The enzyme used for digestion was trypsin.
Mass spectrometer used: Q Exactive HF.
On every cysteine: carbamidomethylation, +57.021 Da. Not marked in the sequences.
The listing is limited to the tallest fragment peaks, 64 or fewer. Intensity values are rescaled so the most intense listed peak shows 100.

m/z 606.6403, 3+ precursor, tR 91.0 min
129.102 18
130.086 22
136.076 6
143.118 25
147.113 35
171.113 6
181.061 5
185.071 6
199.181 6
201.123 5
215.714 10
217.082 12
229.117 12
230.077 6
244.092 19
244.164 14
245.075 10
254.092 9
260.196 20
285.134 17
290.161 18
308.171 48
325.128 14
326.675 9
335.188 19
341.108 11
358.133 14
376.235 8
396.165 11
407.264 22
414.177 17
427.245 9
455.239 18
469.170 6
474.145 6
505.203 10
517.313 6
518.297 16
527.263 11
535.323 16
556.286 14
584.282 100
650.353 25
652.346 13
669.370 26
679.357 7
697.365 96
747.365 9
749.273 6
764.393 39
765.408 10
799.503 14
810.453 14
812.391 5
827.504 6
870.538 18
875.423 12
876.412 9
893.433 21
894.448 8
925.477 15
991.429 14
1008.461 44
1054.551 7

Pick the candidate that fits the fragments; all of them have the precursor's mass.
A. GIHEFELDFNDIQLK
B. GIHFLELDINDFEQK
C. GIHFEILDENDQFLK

Pick C, GIHFEILDENDQFLK.

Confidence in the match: confident
Matched peaks: y(1)-H2O (129.102), y(1)-NH3 (130.086), a(2) (143.118), y(1) (147.113), b(2) (171.113), LD-CO internal (201.123), DE-CO internal (217.082), LD internal (229.117), ND internal (230.077), EN internal (244.092), DE internal (245.075), y(2) (260.196), HF internal (285.134), b(3)-H2O (290.161), b(3) (308.171), NDQ internal (358.133), HFE-H2O internal (396.165), y(3) (407.264), HFE internal (414.177), a(4) (427.245), b(4) (455.239), DEND internal (474.145), NDQF internal (505.203), y(4)-H2O (517.313), y(4)-NH3 (518.297), IHFE internal (527.263), y(4) (535.323), a(5) (556.286), b(5) (584.282), y(5) (650.353), a(6) (669.370), b(6)-H2O (679.357), b(6) (697.365), y(6)-NH3 (747.365), y(6) (764.393), b(7) (810.453), y(7)-H2O (875.423), y(7)-NH3 (876.412), y(7) (893.433), b(8) (925.477), y(8)-NH3 (991.429), y(8) (1008.461)